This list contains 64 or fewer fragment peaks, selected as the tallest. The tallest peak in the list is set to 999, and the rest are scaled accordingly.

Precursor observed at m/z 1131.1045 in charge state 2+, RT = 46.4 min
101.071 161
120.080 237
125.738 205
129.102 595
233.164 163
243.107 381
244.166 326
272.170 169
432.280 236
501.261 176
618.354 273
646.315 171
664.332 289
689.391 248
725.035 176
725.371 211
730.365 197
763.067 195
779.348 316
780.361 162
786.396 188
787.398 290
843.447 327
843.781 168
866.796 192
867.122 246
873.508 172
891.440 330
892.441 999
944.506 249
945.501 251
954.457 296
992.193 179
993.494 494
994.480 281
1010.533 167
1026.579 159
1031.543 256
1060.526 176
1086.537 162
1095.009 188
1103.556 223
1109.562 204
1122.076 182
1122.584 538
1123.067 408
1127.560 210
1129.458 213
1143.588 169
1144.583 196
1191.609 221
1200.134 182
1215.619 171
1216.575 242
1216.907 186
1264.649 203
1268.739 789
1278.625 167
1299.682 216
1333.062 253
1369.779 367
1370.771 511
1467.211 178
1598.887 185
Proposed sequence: TVGDKYDITPAQVALAWAITK
P(correct): 0.90
Other candidates: none close
Modified residues: none
Mass error: -7.0 ppm
Bonds covered: 10 of 20
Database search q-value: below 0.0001
Source protein: Aldo/keto reductase (Amuc_1807, B2UN14)
Residues: 241-261
Species: Akkermansia muciniphila
Order taken from the database: T1-K5, P10-V13, A18-K21
Explained peaks: 432.28 -> y4+, 618.35 -> y5+, 689.39 -> y6+, 873.51 -> y8+, 1268.74 -> y12+, 1369.78 -> y13+, 501.26 -> b5+, 664.33 -> b6+, 779.35 -> b7+, 892.44 -> b8+, 993.49 -> b9+, 730.37 -> b14++, 129.10 -> y1-H2O+, 646.32 -> b6-H2O+, 1143.59 -> b11-H2O+, 1122.58 -> prec-NH3++, 101.07 -> imm(Q), 1144.58 -> b11-H2O+ isotope, 1370.77 -> y13+ isotope

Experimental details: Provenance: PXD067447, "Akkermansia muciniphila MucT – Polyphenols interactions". The material is from Akkermansia muciniphila ATCC BAA-835. The sample: strain: MucT (ATCC BAA-835); material: cells; medium: basal medium; treatment: vehicle control; time: 12 h. The protein sample was treated with trypsin for digestion. Which instrument and fragmentation? Orbitrap Exploris 480 and HCD.